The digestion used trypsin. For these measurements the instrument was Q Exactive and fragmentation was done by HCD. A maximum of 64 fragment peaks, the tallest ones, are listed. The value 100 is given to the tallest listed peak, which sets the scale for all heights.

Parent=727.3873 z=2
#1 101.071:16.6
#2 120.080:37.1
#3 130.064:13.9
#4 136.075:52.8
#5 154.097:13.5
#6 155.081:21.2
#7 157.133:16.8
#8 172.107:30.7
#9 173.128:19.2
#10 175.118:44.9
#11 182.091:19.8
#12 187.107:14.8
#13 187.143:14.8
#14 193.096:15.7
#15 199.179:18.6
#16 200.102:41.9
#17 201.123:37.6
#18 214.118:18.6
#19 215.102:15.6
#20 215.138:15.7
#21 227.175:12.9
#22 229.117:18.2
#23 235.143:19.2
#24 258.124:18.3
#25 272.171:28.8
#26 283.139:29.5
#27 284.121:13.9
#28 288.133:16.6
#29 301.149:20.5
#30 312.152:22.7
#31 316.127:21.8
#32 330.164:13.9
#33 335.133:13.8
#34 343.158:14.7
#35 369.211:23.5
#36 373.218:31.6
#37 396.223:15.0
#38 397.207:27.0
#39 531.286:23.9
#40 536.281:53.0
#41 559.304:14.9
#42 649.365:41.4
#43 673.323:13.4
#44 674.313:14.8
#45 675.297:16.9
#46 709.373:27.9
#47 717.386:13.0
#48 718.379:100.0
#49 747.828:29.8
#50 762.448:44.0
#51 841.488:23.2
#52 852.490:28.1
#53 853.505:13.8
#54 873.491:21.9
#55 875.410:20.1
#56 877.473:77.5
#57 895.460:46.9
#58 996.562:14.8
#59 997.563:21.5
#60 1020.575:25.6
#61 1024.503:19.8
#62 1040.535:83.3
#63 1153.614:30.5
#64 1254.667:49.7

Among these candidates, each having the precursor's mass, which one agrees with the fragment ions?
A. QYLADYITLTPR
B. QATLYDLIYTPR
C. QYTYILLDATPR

The answer is QATLYDLIYTPR, option B. Matched b and y ions per candidate: 3 for A, 12 for B and 3 for C.

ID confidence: very strong
Annotation: 175.118: y1, 272.171: y2, 373.218: y3, 536.281: y4, 649.365: y5, 762.448: y6, 877.473: y7, 1040.535: y8, 1153.614: y9, 1254.667: y10, 200.102: b2, 301.149: b3, 182.091: b2-H2O, 283.139: b3-H2O, 284.121: b3-NH3, 396.223: b4-H2O, 397.207: b4-NH3, 674.313: b6-H2O, 675.297: b6-NH3, 101.071: a1, 172.107: a2, 718.379: precursor-H2O²⁺, 187.143: internal TL-CO, 199.179: internal LI-CO, 201.123: internal DL-CO, 215.138: internal TL, 227.175: internal LI, 229.117: internal DL, 136.075: Y immonium